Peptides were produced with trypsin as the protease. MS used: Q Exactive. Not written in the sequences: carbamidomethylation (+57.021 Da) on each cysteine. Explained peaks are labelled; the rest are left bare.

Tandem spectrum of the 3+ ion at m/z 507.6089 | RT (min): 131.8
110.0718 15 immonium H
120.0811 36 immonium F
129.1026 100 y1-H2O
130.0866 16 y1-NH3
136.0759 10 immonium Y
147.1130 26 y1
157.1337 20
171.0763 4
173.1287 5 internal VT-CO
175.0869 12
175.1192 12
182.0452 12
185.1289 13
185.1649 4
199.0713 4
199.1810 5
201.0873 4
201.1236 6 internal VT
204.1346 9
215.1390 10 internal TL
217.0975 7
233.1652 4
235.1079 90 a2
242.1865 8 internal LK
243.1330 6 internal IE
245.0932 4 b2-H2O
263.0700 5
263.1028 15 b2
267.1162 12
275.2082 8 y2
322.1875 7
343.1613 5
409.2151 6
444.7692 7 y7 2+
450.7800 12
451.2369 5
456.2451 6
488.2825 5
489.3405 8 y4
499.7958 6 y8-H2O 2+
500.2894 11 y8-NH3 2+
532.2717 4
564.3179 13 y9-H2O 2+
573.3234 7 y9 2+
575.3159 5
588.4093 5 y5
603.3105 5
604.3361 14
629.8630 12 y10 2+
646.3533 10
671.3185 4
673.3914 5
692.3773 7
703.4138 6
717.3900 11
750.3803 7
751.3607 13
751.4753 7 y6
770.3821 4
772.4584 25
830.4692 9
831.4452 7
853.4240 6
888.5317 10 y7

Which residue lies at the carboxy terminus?
Lysine [K].

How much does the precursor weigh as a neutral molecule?
A neutral mass of 1519.805 Da follows from (m/z − 1.00728) × 3.

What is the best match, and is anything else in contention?
DFIEQHYVTLKK, probability 99%